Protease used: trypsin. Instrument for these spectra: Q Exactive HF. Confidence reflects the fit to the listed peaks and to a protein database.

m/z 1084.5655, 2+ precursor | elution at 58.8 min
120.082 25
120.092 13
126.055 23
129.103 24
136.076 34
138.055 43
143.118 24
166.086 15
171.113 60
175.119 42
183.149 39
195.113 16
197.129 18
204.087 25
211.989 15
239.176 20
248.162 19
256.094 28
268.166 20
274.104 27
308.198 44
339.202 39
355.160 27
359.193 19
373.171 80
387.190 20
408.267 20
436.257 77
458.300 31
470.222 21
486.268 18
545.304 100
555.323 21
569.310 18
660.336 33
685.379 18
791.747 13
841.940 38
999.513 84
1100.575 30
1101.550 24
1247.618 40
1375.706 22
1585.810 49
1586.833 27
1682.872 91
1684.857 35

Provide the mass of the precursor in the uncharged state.
2167.116 Da, i.e. (m/z − 1.00728) × 2.

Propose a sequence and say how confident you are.
VASDIPPLQFTPIEDIQER, confident

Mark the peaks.
y1 at 175.119, y4 at 545.304, y5 at 660.336, y8 at 999.513, y9 at 1100.575, y10 at 1247.618, y11 at 1375.706, y13 at 1585.810, y14 at 1682.872, y14^2 at 841.940, b2 at 171.113, b4 at 373.171, b4-18 at 355.160, a2 at 143.118, internal-PP at 195.113, internal-ASD-18 at 256.094, internal-ASD at 274.104, internal-IPP at 308.198, internal-PLQ at 339.202, internal-ASDI at 387.190, internal-PPLQ at 436.257, internal-PLQF at 486.268, Imm-F at 120.082

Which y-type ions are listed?
y1, y4, y5, y8, y9, y10, y11, y13 and y14.

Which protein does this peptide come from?
Aldehyde dehydrogenase (AFUA_4G13500, Q4WQP1, Aspergillus fumigatus), residues 2 to 20; number of other genes with the same peptide: 1.